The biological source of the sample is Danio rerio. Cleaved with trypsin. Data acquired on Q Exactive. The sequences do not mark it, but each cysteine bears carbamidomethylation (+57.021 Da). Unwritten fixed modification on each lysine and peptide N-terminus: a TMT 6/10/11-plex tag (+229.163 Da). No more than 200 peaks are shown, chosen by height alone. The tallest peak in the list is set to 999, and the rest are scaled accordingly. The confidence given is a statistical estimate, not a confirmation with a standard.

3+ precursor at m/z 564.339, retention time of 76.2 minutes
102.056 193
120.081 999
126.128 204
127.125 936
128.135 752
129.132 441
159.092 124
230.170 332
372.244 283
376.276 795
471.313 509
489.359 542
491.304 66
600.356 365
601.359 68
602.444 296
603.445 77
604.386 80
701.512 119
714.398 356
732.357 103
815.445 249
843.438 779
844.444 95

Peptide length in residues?
The peptide has 11 residues.

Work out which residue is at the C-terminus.
Lysine, K.

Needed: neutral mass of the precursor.
1689.995 Da, from (m/z − 1.00728) × 3.

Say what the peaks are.
* 120.081 = immonium F
* 127.125 = reporter
* 376.276 = y1
* 843.438 = b6
* 128.135 = reporter
* 489.359 = y2
* 471.313 = b3
* 129.132 = reporter
* 600.356 = b4
* 714.398 = b5
* 230.170 = tag ion
* 602.444 = y3
* 372.244 = b2
* 815.445 = a6
* 126.128 = reporter
* 102.056 = immonium E
* 701.512 = y4
* 844.444 = b6 iso1
* 603.445 = y3 iso1
* 601.359 = b4 iso1

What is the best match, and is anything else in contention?
AAVENEFVLLK
Confidence: almost certain

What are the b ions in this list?
b2, b3, b4, b5 and b6.

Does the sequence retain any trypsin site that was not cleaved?
No, none.

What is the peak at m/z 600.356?
The ion b4 accounts for m/z 600.356: the first 4 residues (AAVE), charge 1+.